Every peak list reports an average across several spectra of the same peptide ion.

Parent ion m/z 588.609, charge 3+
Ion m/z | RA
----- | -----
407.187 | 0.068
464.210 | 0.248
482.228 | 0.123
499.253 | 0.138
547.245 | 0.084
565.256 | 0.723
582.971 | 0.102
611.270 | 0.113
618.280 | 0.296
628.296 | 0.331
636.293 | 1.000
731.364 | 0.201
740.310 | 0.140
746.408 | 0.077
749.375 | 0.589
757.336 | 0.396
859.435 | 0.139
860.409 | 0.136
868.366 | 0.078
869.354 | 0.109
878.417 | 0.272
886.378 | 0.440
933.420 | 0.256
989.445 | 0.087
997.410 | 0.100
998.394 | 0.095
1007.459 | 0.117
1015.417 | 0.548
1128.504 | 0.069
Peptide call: KNQQEEEELATGMEK - 99%
Ion assignments:
| m/z | ion |
|---|---|
| 407.187 | y3 |
| 464.210 | y4 |
| 565.256 | y5 |
| 636.293 | y6 |
| 749.375 | y7 |
| 878.417 | y8 |
| 1007.459 | y9 |
| 499.253 | b4 |
| 628.296 | b5 |
| 757.336 | b6 |
| 886.378 | b7 |
| 1015.417 | b8 |
| 1128.504 | b9 |
| 547.245 | y5-H2O |
| 618.280 | y6-H2O |
| 731.364 | y7-H2O |
| 860.409 | y8-H2O |
| 989.445 | y9-H2O |
| 482.228 | b4-NH3 |
| 611.270 | b5-NH3 |
| 740.310 | b6-NH3 |
| 868.366 | b7-H2O |
| 869.354 | b7-NH3 |
| 997.410 | b8-H2O |
| 998.394 | b8-NH3 |

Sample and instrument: Taxon: Zea mays. Peptides were fragmented with CID.